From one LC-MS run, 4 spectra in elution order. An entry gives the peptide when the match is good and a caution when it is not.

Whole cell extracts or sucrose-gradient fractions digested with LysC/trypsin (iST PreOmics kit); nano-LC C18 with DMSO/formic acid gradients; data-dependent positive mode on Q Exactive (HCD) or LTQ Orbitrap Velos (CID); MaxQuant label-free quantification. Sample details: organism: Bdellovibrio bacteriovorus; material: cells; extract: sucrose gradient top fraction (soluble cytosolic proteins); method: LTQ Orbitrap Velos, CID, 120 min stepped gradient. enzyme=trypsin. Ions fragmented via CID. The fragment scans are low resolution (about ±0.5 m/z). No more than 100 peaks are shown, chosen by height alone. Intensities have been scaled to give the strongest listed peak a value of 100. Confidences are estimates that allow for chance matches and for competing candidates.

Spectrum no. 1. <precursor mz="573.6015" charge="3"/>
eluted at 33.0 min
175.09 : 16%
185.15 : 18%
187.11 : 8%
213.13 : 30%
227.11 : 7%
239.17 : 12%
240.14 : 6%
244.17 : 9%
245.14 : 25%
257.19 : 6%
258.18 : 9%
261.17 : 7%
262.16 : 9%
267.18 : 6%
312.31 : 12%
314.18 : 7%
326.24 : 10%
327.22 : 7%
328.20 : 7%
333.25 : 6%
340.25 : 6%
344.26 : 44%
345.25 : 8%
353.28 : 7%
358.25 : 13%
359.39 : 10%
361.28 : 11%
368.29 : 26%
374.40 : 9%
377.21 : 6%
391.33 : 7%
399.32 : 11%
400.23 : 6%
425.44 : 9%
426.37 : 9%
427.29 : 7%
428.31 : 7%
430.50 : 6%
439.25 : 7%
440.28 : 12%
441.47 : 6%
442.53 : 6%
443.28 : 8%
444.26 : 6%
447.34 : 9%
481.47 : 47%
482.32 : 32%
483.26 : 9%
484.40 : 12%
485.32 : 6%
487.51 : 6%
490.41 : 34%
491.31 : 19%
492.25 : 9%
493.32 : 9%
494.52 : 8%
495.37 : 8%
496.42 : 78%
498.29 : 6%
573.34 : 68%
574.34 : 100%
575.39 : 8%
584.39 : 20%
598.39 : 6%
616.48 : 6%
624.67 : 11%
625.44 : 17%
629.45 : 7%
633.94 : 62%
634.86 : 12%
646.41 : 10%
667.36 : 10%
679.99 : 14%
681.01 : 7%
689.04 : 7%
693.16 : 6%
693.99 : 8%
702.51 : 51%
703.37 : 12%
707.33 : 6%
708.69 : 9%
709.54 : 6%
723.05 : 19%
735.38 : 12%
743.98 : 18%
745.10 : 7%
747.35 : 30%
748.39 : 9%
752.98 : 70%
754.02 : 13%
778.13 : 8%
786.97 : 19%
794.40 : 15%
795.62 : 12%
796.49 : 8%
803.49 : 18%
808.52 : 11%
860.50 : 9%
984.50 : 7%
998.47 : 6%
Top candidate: LTTHVDAMDHEH(cam)QK 55%; or LTTHVDAMDHE(cam)HQK 10%; or LTTHVDAMDH(cam)EHQK 10%
Neutral mass: 1717.783 Da
Peak labels (best match):
187.11,a2
257.19,y2-H2O
368.29,y5++
584.39,y9++
598.39,y4
633.94,y10++
667.36,b6
702.51,y11++
723.05,b12++
735.38,y5
752.98,y12++
786.97,b13++
803.49,y13++
984.50,b9

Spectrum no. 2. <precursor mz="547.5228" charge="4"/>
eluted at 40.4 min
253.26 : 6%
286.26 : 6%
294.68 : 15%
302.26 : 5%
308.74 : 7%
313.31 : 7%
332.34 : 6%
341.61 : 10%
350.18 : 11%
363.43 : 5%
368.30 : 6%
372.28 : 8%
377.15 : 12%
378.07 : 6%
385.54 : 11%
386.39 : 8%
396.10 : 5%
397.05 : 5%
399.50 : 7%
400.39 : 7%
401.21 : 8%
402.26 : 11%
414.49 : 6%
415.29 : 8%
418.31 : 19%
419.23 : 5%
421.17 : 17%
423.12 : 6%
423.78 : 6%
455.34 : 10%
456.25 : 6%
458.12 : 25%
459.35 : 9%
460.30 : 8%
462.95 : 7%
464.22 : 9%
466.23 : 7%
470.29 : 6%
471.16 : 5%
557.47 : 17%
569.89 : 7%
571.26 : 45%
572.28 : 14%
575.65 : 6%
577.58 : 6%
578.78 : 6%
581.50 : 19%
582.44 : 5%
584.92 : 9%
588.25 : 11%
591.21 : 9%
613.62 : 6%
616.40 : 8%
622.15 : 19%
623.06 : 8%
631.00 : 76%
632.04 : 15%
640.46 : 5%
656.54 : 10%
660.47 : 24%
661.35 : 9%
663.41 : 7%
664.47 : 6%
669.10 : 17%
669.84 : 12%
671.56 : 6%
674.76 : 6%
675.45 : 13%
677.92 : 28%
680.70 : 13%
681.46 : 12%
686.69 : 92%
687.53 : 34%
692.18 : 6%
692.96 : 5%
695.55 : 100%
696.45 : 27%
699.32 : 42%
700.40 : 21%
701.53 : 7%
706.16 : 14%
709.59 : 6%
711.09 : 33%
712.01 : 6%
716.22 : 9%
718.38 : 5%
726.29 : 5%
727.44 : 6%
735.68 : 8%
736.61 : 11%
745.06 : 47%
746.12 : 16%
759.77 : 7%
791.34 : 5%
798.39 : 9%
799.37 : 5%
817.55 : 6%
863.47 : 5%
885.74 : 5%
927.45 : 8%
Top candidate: IREGDQVEFHLH(cam)NHPSSK 30%; or IREGDQVEFH(cam)LHNHPSSK 25%; or IREGDQVEFHLHNH(cam)PSSK 20%
Neutral mass: 2186.062 Da
Peak labels (best match):
350.18,b6++
418.31,y4
419.23,y4 M+1
464.22,b8++ or y11+++
557.47,y9++
571.26,b5
572.28,b5 M+1
631.00,y10++
695.55,y11++
699.32,b6
700.40,b6 M+1
745.06,y12++
798.39,b7
799.37,b7 M+1
863.47,y7
927.45,b8

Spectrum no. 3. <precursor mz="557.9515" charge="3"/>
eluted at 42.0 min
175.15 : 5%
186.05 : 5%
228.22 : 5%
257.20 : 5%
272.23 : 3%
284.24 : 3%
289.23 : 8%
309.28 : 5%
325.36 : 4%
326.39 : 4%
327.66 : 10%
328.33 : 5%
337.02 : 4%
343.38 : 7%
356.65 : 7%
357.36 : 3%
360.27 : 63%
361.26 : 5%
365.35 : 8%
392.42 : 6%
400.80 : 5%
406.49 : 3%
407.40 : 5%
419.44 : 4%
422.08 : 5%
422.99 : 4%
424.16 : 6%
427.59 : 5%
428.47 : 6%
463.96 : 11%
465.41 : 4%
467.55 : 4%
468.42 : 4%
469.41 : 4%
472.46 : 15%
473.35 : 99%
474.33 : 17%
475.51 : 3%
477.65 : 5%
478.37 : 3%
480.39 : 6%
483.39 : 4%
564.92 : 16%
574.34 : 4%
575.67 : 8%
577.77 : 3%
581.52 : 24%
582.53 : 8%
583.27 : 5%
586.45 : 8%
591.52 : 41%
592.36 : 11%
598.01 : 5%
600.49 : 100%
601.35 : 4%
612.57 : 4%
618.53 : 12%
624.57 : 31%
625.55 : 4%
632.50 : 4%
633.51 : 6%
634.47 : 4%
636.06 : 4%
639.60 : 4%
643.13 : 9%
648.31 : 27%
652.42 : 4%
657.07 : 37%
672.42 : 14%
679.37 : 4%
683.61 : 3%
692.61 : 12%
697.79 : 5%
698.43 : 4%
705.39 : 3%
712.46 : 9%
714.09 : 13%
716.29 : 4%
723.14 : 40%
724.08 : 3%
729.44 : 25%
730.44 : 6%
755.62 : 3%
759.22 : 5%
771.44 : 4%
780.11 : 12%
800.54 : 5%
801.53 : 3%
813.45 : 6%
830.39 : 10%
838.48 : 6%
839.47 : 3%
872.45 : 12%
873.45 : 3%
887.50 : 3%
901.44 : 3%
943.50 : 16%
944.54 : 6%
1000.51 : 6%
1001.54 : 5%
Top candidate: INSAK(cam)DDAAGQAIANR 60%; or INSAKDD(cam)AAGQAIANR 10%; or INSAKD(cam)DAAGQAIANR 5%
Neutral mass: 1670.833 Da
Peak labels (best match):
175.15,y1
228.22,b2
289.23,y2
360.27,y3
361.26,y3 M+1
365.35,y7++
400.80,y8++
472.46,b9++
473.35,y4
474.33,y4 M+1
564.92,b11++
591.52,b12-H2O++
600.49,b12++
648.31,b13-NH3++ or b13-H2O++
657.07,b13++
672.42,y6
679.37,y13++
692.61,b14++
712.46,y7-NH3
714.09,y14-H2O++
723.14,y14++
729.44,y7
730.44,y7 M+1
780.11,y15++
800.54,y8
872.45,b8
873.45,b8 M+1
943.50,b9
944.54,b9 M+1
1000.51,b10

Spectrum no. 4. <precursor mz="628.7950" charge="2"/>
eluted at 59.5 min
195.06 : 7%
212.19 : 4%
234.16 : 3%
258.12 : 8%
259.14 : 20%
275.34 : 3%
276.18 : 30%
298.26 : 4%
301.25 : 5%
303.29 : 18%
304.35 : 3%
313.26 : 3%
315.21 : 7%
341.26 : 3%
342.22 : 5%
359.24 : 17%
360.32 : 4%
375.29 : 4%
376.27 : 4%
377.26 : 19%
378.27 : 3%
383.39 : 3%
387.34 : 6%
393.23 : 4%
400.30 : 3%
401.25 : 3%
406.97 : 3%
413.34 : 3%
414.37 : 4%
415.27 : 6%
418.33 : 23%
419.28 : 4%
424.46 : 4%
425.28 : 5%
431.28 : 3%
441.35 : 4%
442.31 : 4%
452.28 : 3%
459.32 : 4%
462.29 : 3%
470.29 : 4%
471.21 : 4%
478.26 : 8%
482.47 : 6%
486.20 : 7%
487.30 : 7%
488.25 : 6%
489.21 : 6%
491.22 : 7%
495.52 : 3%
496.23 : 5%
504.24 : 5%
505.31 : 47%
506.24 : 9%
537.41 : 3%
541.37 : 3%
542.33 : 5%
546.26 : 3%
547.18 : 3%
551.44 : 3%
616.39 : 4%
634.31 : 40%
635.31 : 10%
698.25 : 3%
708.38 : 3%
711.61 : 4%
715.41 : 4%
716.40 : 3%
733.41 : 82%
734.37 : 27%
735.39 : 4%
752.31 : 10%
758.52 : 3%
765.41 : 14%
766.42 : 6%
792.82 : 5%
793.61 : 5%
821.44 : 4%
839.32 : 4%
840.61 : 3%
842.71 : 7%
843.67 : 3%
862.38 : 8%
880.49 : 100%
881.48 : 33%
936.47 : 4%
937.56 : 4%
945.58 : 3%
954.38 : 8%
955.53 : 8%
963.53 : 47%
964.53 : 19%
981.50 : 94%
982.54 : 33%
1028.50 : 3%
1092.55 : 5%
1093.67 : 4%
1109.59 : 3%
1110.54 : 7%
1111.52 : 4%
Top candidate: M(ox)QTFVESN(deam)GVK 98%
Chemical formula: C53H85N13O20S; Neutral mass: 1255.575 Da
Peak labels:
258.12,b2-H2O
259.14,b2-NH3
276.18,b2
303.29,y3
359.24,b3-H2O
360.32,b3-H2O M+1
377.26,b3
378.27,b3 M+1
400.30,y4-H2O
418.33,y4
419.28,y4 M+1
496.23,a4
505.31,y5
616.39,y6-H2O
634.31,y6
635.31,y6 M+1
715.41,y7-H2O
733.41,y7
752.31,b6
821.44,b7-H2O
839.32,b7
862.38,y8-H2O
880.49,y8
881.48,y8 M+1
936.47,b8-H2O
954.38,b8
981.50,y9
982.54,y9 M+1
1109.59,y10
1110.54,b10
1111.52,b10 M+1